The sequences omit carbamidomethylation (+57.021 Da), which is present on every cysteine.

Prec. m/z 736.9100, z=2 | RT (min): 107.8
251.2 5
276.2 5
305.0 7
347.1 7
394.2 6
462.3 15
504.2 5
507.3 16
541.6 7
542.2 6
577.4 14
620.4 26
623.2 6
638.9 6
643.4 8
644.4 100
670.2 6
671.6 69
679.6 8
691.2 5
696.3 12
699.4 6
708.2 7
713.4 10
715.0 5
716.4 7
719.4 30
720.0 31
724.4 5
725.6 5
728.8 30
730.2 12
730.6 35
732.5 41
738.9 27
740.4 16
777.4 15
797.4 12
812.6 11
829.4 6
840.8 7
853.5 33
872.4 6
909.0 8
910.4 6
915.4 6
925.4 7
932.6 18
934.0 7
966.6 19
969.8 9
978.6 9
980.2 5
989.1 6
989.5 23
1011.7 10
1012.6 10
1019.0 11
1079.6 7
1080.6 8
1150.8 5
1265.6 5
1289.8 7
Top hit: GQHALIIYDDLSK 0.99
Elemental formula: C66H105N17O21 | Order not shown by the fragments: G1-Q2, D10-K13
Identified fragments:
* 305.0 = b3-18
* 394.2 = b4
* 462.3 = y4
* 507.3 = b5
* 577.4 = y5
* 620.4 = b6
* 644.4 = y11^2
* 716.4 = b7-17
* 728.8 = p-17^2
* 740.4 = y6
* 853.5 = y7
* 966.6 = y8
* 1011.7 = b9
* 1079.6 = y9
* 1150.8 = y10

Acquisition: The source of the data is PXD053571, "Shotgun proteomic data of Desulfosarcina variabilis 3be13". Taxonomy: Desulfosarcina variabilis str. Montpellier. Sample details: strain: 3be13; material: cell pellet. The sample was digested using trypsin. Tandem mass spectra were obtained on Bruker Daltonics amaZon series. Fragment tolerance: 0.5 m/z.